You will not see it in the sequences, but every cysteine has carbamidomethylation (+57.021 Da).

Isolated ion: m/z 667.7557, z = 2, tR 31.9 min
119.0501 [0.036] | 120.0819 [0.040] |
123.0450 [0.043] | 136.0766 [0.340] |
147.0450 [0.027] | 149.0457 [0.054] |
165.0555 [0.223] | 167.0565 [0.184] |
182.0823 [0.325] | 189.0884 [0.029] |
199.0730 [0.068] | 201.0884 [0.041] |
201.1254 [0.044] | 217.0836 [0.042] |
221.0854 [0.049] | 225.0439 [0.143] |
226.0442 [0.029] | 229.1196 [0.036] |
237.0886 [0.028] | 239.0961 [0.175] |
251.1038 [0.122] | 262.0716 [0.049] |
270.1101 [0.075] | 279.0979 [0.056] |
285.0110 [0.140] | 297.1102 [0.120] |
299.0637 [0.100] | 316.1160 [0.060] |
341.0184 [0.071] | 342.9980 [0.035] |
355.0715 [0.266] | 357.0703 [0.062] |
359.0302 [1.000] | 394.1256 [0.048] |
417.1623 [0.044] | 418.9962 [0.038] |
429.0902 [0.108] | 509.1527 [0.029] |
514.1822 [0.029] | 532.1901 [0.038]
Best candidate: DTAEDYDDLDY
Conf.: 99%
Other possibilities: none in contention
Molecular formula: C56H75N11O27
Calculated mass: 1333.4834 Da
Bonds covered: 5 of 10
Neutral mass: 1333.497 Da
Order taken from the database: D1-T2, A3-E4, Y6-L9
Peak identities: 136.08 Imm-Y, 182.08 y1+, 189.09 a2+, 199.07 b2-H2O+, 217.08 b2+, 270.11 b3-H2O+, 279.10 y2-H2O+, 297.11 y2+, 316.12 int. AED, 394.13 int. DYD, 417.16 b4+, 509.15 int. DYDD, 514.18 b5-H2O+, 532.19 b5+

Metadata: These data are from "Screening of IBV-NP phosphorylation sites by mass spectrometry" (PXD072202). Species listed for the study: Influenza B virus and Influenza B virus (B/Yamanashi/61/2008). Recorded for this sample: strain: B/Yamanashi/61/2008; extract: in-gel tryptic digest. Proteolytic enzyme: trypsin. Instrument: Q Exactive.